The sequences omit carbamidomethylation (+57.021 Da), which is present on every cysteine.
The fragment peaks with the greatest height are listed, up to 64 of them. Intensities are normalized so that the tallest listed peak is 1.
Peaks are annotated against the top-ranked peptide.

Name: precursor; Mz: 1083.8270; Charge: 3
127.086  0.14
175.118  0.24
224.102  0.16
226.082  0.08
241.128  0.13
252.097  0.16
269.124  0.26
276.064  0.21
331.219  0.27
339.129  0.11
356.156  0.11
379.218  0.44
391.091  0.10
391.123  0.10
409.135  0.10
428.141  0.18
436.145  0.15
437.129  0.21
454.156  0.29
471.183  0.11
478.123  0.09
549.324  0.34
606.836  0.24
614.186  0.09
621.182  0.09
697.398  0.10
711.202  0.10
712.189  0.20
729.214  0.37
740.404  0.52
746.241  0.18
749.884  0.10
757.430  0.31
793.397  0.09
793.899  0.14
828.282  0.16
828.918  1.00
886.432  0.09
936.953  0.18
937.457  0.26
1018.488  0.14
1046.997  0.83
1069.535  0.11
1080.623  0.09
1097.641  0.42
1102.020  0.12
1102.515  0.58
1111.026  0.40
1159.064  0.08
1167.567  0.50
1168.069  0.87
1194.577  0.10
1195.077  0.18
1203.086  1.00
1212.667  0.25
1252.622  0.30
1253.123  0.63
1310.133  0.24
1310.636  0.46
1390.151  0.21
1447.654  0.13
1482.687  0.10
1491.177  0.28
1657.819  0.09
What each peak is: 127.09: a(1) | 175.12: y(1) | 241.13: a(2) | 252.10: b(2)-NH3 | 269.12: b(2) | 276.06: internal DC | 331.22: y(2) | 339.13: b(3)-NH3 | 356.16: b(3) | 379.22: y(6)++ | 391.09: internal DCD | 454.16: b(4)-NH3 | 471.18: b(4) | 478.12: internal SDCD | 549.32: y(9)++ | 606.84: y(10)++ | 614.19: b(5)-NH3 | 729.21: b(6)-NH3 | 740.40: y(6)-NH3 | 746.24: b(6) | 749.88: y(13)++ | 757.43: y(6) | 793.40: y(14)++ | 793.90: y(14)++ M+1 | 828.28: b(7)-NH3 | 828.92: y(15)++ | 886.43: y(16)++ | 936.95: y(17)++ | 937.46: y(17)++ M+1 | 1018.49: y(18)++ | 1047.00: y(19)++ | 1080.62: y(9)-NH3 | 1097.64: y(9) | 1102.02: y(20)-H2O++ | 1102.52: y(20)-NH3++ | 1111.03: y(20)++ | 1159.06: y(21)-NH3++ | 1167.57: y(21)++ | 1168.07: y(21)++ M+1 | 1194.58: y(22)-NH3++ | 1195.08: y(22)-NH3++ M+1 | 1203.09: y(22)++ | 1212.67: y(10) | 1252.62: y(23)++ | 1253.12: y(23)++ M+1 | 1310.13: y(24)++ | 1310.64: y(24)++ M+1 | 1390.15: y(25)++ | 1447.65: y(26)++ | 1491.18: y(27)++
Call: (+26)-QNSDCDVAIQGYTDASGNDDINIPLSERR [fair]

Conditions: organism=Prevotella intermedia ATCC 25611 = DSM 20706. Recorded for this sample: strain: ATCC 25611. enzyme=trypsin. Instrument | Orbitrap Fusion Lumos.